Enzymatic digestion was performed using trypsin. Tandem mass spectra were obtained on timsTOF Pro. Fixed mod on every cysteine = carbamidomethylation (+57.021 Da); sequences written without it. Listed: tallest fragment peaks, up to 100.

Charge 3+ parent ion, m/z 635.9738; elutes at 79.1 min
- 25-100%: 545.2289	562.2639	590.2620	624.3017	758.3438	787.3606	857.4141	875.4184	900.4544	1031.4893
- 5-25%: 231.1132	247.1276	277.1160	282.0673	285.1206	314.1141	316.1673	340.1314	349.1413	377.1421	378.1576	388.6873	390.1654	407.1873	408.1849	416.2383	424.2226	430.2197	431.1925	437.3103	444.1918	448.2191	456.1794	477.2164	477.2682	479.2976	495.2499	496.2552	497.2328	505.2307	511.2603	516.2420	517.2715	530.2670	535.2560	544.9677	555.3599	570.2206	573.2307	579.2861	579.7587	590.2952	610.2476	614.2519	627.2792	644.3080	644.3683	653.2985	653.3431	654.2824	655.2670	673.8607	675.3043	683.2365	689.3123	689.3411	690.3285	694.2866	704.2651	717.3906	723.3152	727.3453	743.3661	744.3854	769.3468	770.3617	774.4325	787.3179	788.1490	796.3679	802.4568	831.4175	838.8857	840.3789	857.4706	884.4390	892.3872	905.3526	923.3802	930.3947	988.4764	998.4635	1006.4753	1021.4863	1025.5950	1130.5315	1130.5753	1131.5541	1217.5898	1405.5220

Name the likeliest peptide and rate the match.
NVDNFVSVMLYEANYK - very strong

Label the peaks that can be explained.
407.1873 → y3-NH3+
424.2226 → y3+
448.2191 → internal NFVS
495.2499 → y4+
516.2420 → y8++
562.2639 → a5+
573.2307 → b5-NH3+
590.2620 → b5+
624.3017 → y5+
689.3123 → b6+
758.3438 → b7-H2O+
769.3468 → y6-H2O+
787.3606 → y6+
857.4141 → b8-H2O+
875.4184 → b8+
900.4544 → y7+
1006.4753 → b9+
1031.4893 → y8+
1130.5753 → y9+
1217.5898 → y10+

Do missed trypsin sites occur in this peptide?
None.